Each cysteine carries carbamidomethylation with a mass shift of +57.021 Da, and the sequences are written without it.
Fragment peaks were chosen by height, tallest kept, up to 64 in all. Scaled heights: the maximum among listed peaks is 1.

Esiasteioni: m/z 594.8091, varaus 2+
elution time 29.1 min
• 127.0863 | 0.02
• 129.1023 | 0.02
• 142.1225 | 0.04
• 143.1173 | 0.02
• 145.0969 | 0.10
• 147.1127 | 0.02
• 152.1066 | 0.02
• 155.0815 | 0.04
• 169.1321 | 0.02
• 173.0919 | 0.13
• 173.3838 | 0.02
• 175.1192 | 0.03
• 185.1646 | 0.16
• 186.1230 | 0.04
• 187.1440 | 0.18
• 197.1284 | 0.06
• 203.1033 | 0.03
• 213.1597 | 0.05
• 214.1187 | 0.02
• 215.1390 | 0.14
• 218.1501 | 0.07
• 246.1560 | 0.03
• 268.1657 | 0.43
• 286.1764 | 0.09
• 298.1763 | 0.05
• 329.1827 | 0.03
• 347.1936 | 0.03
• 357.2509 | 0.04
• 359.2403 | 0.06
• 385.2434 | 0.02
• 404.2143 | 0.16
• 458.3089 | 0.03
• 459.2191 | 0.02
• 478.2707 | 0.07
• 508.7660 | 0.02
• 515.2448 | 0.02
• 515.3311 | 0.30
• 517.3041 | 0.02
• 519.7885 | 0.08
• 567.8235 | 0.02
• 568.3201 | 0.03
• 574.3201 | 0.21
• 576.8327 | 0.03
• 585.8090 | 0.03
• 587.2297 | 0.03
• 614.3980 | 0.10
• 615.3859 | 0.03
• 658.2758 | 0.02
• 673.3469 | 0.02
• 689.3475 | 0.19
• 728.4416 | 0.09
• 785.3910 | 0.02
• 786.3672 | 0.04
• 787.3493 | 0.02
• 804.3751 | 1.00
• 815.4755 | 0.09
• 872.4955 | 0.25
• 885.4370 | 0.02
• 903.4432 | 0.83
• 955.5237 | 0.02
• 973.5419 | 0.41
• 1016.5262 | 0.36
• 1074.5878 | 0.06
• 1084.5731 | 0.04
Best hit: ATLVDDGIGEAK - confident
PTMs: none
Elemental formula: C50H85N13O20
Intensity explained: 62%
Backbone bonds with an ion: 10 of 11
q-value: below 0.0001
Measured neutral mass: 1187.604 Da
Fragment ions:
• 127.0863 | 0.02 = none
• 129.1023 | 0.02 = y1-18
• 142.1225 | 0.04 = none
• 143.1173 | 0.02 = none
• 145.0969 | 0.10 = a2
• 147.1127 | 0.02 = y1
• 152.1066 | 0.02 = none
• 155.0815 | 0.04 = b2-18
• 169.1321 | 0.02 = none
• 173.0919 | 0.13 = b2
• 173.3838 | 0.02 = none
• 175.1192 | 0.03 = none
• 185.1646 | 0.16 = int(LV-28)
• 186.1230 | 0.04 = none
• 187.1440 | 0.18 = none
• 197.1284 | 0.06 = none
• 203.1033 | 0.03 = none
• 213.1597 | 0.05 = int(LV)
• 214.1187 | 0.02 = none
• 215.1390 | 0.14 = none
• 218.1501 | 0.07 = y2
• 246.1560 | 0.03 = none
• 268.1657 | 0.43 = b3-18
• 286.1764 | 0.09 = b3
• 298.1763 | 0.05 = none
• 329.1827 | 0.03 = y3-18
• 347.1936 | 0.03 = y3
• 357.2509 | 0.04 = a4
• 359.2403 | 0.06 = none
• 385.2434 | 0.02 = b4
• 404.2143 | 0.16 = y4
• 458.3089 | 0.03 = none
• 459.2191 | 0.02 = none
• 478.2707 | 0.07 = none
• 508.7660 | 0.02 = y10^2
• 515.2448 | 0.02 = none
• 515.3311 | 0.30 = none
• 517.3041 | 0.02 = y5
• 519.7885 | 0.08 = none
• 567.8235 | 0.02 = none
• 568.3201 | 0.03 = none
• 574.3201 | 0.21 = y6
• 576.8327 | 0.03 = none
• 585.8090 | 0.03 = p-18^2
• 587.2297 | 0.03 = none
• 614.3980 | 0.10 = none
• 615.3859 | 0.03 = none
• 658.2758 | 0.02 = none
• 673.3469 | 0.02 = none
• 689.3475 | 0.19 = y7
• 728.4416 | 0.09 = none
• 785.3910 | 0.02 = none
• 786.3672 | 0.04 = y8-18
• 787.3493 | 0.02 = y8-17
• 804.3751 | 1.00 = y8
• 815.4755 | 0.09 = none
• 872.4955 | 0.25 = none
• 885.4370 | 0.02 = y9-18
• 903.4432 | 0.83 = y9
• 955.5237 | 0.02 = none
• 973.5419 | 0.41 = none
• 1016.5262 | 0.36 = y10
• 1074.5878 | 0.06 = none
• 1084.5731 | 0.04 = none
Likely interfering peptide: LTTGSNVGVLAR (2+, m/z 594.34): y1 = 175.1192 | b2 = 215.1390 | y2 = 246.1560 | y3 = 359.2403 | y4 = 458.3089 | y5 = 515.3311 | y6 = 614.3980 | y7 = 728.4416 | y8 = 815.4755 | y9 = 872.4955 | y10 = 973.5419 | y11 = 1074.5878

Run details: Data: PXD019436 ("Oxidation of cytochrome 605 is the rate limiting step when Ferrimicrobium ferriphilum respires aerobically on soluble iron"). The sample comes from Ferrimicrobium acidiphilum DSM 19497. Sample conditions: strain: DSM 19497; material: cells. Proteins were digested with trypsin. How were the spectra acquired? On Orbitrap Fusion, using HCD.